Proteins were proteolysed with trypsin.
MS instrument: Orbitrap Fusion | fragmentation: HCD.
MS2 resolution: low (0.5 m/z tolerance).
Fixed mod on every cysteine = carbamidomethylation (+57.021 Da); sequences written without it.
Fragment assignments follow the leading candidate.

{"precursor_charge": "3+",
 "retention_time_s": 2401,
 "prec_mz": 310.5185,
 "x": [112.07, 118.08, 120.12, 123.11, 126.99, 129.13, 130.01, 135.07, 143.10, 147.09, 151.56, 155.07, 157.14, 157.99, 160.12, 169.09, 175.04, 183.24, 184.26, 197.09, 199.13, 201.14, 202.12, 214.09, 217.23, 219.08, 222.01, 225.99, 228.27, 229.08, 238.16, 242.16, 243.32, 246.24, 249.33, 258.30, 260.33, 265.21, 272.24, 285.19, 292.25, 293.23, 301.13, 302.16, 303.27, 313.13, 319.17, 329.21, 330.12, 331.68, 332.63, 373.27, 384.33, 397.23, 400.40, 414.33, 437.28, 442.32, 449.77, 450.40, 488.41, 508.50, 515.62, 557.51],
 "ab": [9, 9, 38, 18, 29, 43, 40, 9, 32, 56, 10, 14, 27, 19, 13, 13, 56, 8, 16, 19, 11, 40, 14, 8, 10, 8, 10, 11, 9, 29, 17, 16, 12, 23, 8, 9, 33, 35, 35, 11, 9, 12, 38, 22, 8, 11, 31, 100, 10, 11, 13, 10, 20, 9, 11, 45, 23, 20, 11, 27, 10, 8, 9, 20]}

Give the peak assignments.
| m/z | ion |
|---|---|
| 329.21 | b3+ |
| 147.09 | y1+ |
| 129.13 | a1+ or y1-H2O+ |
| 301.13 | y5++ or a3+ |
| 272.24 | b2+ |
| 260.33 | y2+ |
| 442.32 | b4+ |
| 373.27 | y3+ |
| 488.41 | y4+ |

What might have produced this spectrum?
RDGLDILK (99%)

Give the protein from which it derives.
Ribosome-recycling factor (frr, A9W4H6), residues 135 to 142.

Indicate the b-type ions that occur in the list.
b2, b3 and b4.

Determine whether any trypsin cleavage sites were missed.
1, after R1.